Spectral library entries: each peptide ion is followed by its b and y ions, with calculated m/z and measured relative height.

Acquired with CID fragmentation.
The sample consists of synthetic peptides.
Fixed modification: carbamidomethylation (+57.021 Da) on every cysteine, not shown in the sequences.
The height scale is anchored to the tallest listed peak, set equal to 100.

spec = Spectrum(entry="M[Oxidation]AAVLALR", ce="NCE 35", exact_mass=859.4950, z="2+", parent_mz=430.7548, ms2=[
    (175.119, 5, "y1"),
    (219.080, 64, "b2"),
    (236.666, 1, "y4(2+)"),
    (286.200, 1, "y5(2+)"),
    (288.203, 10, "y2"),
    (290.117, 40, "b3"),
    (321.719, 1, "y6(2+)"),
    (357.237, 1, "y7(2+)"),
    (359.240, 35, "y3"),
    (389.185, 39, "b4"),
    (472.324, 93, "y4"),
    (502.269, 13, "b5"),
    (571.393, 100, "y5"),
    (573.307, 7, "b6"),
    (642.430, 82, "y6"),
    (686.391, 4, "b7"),
    (713.467, 10, "y7")
])

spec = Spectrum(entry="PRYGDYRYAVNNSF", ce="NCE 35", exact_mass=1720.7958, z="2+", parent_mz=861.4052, ms2=[
    (254.161, 2, "b2"),
    (417.224, 1, "b3"),
    (454.722, 1, "b7(2+)"),
    (474.246, 1, "b4"),
    (481.204, 1, "y4"),
    (485.741, 1, "y8(2+)"),
    (536.254, 1, "b8(2+)"),
    (571.773, 2, "b9(2+)"),
    (580.273, 1, "y5"),
    (589.273, 89, "b5"),
    (621.307, 2, "b10(2+)"),
    (624.786, 1, "y10(2+)"),
    (651.310, 1, "y6"),
    (653.297, 1, "y11(2+)"),
    (678.328, 3, "b11(2+)"),
    (734.828, 1, "y12(2+)"),
    (735.350, 7, "b12(2+)"),
    (752.336, 2, "b6"),
    (778.866, 6, "b13(2+)"),
    (814.373, 1, "y7"),
    (908.437, 2, "b7"),
    (970.474, 1, "y8"),
    (1071.501, 1, "b8"),
    (1133.537, 100, "y9"),
    (1142.538, 1, "b9"),
    (1241.606, 1, "b10"),
    (1248.564, 1, "y10"),
    (1305.586, 1, "y11"),
    (1355.649, 1, "b11"),
    (1468.649, 5, "y12"),
    (1469.692, 4, "b12")
])

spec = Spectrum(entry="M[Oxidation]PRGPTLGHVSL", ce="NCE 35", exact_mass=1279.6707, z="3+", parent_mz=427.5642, ms2=[
    (132.102, 12, "y1"),
    (201.102, 7, "b3(2+)"),
    (219.134, 58, "y2"),
    (228.134, 1, "y4(2+)"),
    (229.613, 3, "b4(2+)"),
    (245.095, 2, "b2"),
    (278.139, 13, "b5(2+)"),
    (313.187, 32, "y6(2+)"),
    (318.202, 11, "y3"),
    (328.663, 40, "b6(2+)"),
    (363.711, 6, "y7(2+)"),
    (385.205, 66, "b7(2+)"),
    (401.197, 66, "b3"),
    (412.237, 21, "y8(2+)"),
    (413.716, 4, "b8(2+)"),
    (440.748, 1, "y9(2+)"),
    (455.261, 3, "y4"),
    (458.218, 11, "b4"),
    (482.245, 96, "b9(2+)"),
    (512.283, 88, "y5"),
    (518.799, 8, "y10(2+)"),
    (531.779, 72, "b10(2+)"),
    (555.271, 1, "b5"),
    (567.325, 99, "y11(2+)"),
    (575.295, 100, "b11(2+)"),
    (625.367, 46, "y6"),
    (656.318, 22, "b6"),
    (726.414, 13, "y7"),
    (769.403, 2, "b7"),
    (826.424, 3, "b8"),
    (880.489, 1, "y9"),
    (963.483, 1, "b9")
])

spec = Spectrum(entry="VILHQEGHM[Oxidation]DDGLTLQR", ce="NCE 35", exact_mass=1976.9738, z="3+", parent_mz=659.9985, ms2=[
    (213.160, 8, "b2"),
    (259.158, 1, "y4(2+)"),
    (296.184, 1, "b5(2+)"),
    (303.178, 3, "y2"),
    (326.244, 3, "b3"),
    (344.211, 1, "y6(2+)"),
    (389.216, 1, "b7(2+)"),
    (416.262, 10, "y3"),
    (457.746, 16, "b8(2+)"),
    (459.238, 1, "y8(2+)"),
    (463.303, 11, "b4"),
    (517.309, 33, "y4"),
    (531.263, 20, "b9(2+)"),
    (532.756, 16, "y9(2+)"),
    (591.361, 10, "b5"),
    (601.285, 9, "y10(2+)"),
    (629.796, 29, "y11(2+)"),
    (630.393, 26, "y5"),
    (646.290, 34, "b11(2+)"),
    (674.801, 13, "b12(2+)"),
    (687.415, 36, "y6"),
    (694.317, 13, "y12(2+)"),
    (720.404, 31, "b6"),
    (731.343, 17, "b13(2+)"),
    (758.346, 20, "y13(2+)"),
    (777.425, 6, "b7"),
    (781.867, 5, "b14(2+)"),
    (802.442, 19, "y7"),
    (826.876, 69, "y14(2+)"),
    (883.418, 100, "y15(2+)"),
    (902.438, 4, "b16(2+)"),
    (914.484, 14, "b8"),
    (917.469, 33, "y8"),
    (939.960, 3, "y16(2+)"),
    (1061.520, 1, "b9"),
    (1064.504, 14, "y9"),
    (1176.547, 1, "b10"),
    (1201.563, 1, "y10"),
    (1258.584, 3, "y11"),
    (1291.574, 1, "b11"),
    (1387.627, 2, "y12"),
    (1515.686, 1, "y13")
])

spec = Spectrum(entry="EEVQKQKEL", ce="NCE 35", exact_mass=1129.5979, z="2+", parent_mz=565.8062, ms2=[
    (259.092, 12, "b2"),
    (259.153, 12, "y4(2+)"),
    (261.145, 4, "y2"),
    (323.200, 1, "y5(2+)"),
    (358.161, 4, "b3"),
    (387.229, 5, "y6(2+)"),
    (389.239, 12, "y3"),
    (435.738, 6, "b7(2+)"),
    (436.764, 41, "y7(2+)"),
    (486.219, 9, "b4"),
    (500.259, 100, "b8(2+)"),
    (501.285, 17, "y8(2+)"),
    (517.298, 11, "y4"),
    (614.314, 2, "b5"),
    (645.393, 29, "y5"),
    (742.373, 13, "b6"),
    (773.452, 16, "y6"),
    (870.468, 24, "b7"),
    (872.520, 16, "y7"),
    (999.511, 1, "b8"),
    (1001.563, 1, "y8")
])

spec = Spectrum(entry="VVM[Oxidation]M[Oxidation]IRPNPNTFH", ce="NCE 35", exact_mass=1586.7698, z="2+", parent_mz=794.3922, ms2=[
    (303.145, 1, "y2"),
    (346.180, 1, "b3"),
    (365.169, 1, "y6(2+)"),
    (404.193, 1, "y3"),
    (413.696, 1, "y7(2+)"),
    (430.230, 1, "b7(2+)"),
    (487.252, 1, "b8(2+)"),
    (491.746, 1, "y8(2+)"),
    (493.215, 1, "b4"),
    (518.236, 1, "y4"),
    (535.778, 1, "b9(2+)"),
    (548.288, 1, "y9(2+)"),
    (592.799, 1, "b10(2+)"),
    (606.299, 1, "b5"),
    (615.289, 3, "y5"),
    (621.806, 1, "y10(2+)"),
    (643.323, 1, "b11(2+)"),
    (695.324, 4, "y11(2+)"),
    (716.857, 1, "b12(2+)"),
    (729.331, 1, "y6"),
    (744.858, 1, "y12(2+)"),
    (762.400, 100, "b6"),
    (826.384, 3, "y7"),
    (859.453, 1, "b7"),
    (973.496, 3, "b8"),
    (982.485, 3, "y8"),
    (1070.549, 1, "b9"),
    (1095.569, 1, "y9"),
    (1184.591, 1, "b10"),
    (1242.605, 1, "y10"),
    (1285.639, 2, "b11"),
    (1389.640, 1, "y11"),
    (1432.708, 8, "b12")
])

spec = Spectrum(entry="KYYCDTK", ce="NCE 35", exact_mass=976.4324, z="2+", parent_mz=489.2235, ms2=[
    (147.113, 2, "y1"),
    (248.160, 62, "y2"),
    (262.113, 1, "y4(2+)"),
    (292.166, 2, "b2"),
    (343.644, 1, "y5(2+)"),
    (363.187, 2, "y3"),
    (365.647, 2, "b5(2+)"),
    (416.171, 2, "b6(2+)"),
    (425.176, 1, "y6(2+)"),
    (455.229, 2, "b3"),
    (523.218, 3, "y4"),
    (615.260, 2, "b4"),
    (686.281, 15, "y5"),
    (730.286, 100, "b5"),
    (831.334, 5, "b6"),
    (849.345, 46, "y6")
])

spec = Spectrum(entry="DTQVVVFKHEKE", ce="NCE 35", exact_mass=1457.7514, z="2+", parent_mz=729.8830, ms2=[
    (217.082, 1, "b2"),
    (276.155, 9, "y2"),
    (345.140, 15, "b3"),
    (405.198, 7, "y3"),
    (409.214, 1, "y6(2+)"),
    (444.209, 31, "b4"),
    (459.258, 1, "b8(2+)"),
    (508.282, 2, "y8(2+)"),
    (542.257, 36, "y4"),
    (543.277, 29, "b5"),
    (557.816, 4, "y9(2+)"),
    (592.309, 12, "b10(2+)"),
    (621.846, 9, "y10(2+)"),
    (642.346, 17, "b6"),
    (656.356, 100, "b11(2+)"),
    (670.352, 29, "y5"),
    (672.370, 45, "y11(2+)"),
    (789.414, 10, "b7"),
    (817.420, 46, "y6"),
    (916.489, 59, "y7"),
    (917.509, 17, "b8"),
    (1015.557, 62, "y8"),
    (1054.568, 1, "b9"),
    (1114.625, 18, "y9"),
    (1183.611, 24, "b10"),
    (1242.684, 1, "y10"),
    (1311.706, 1, "b11")
])